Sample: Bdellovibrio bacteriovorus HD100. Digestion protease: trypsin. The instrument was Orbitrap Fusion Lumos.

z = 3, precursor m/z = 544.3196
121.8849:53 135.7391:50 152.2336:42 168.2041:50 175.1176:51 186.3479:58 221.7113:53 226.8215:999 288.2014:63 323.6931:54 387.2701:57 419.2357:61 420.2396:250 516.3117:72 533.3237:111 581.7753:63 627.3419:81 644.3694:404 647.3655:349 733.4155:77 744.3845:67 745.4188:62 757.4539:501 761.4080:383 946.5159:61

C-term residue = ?
Arginine, R.

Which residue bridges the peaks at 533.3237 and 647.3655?
Here the gap is 114.0418, a match for asparagine (N) with its residue mass of 114.0429.

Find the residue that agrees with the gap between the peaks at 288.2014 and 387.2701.
The observed gap, 99.0687, agrees with the residue mass of valine (V), 99.0684.

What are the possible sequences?
[TMTpro]-DINNLLQEVIR
Confidence: 99%

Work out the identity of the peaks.
175.1176 → y1
288.2014 → y2
387.2701 → y3
516.3117 → y4
644.3694 → y5
757.4539 → y6
420.2396 → b1
533.3237 → b2
647.3655 → b3
761.4080 → b4
627.3419 → y5-NH3
744.3845 → b4-NH3
733.4155 → a4

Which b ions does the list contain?
b1, b2, b3 and b4.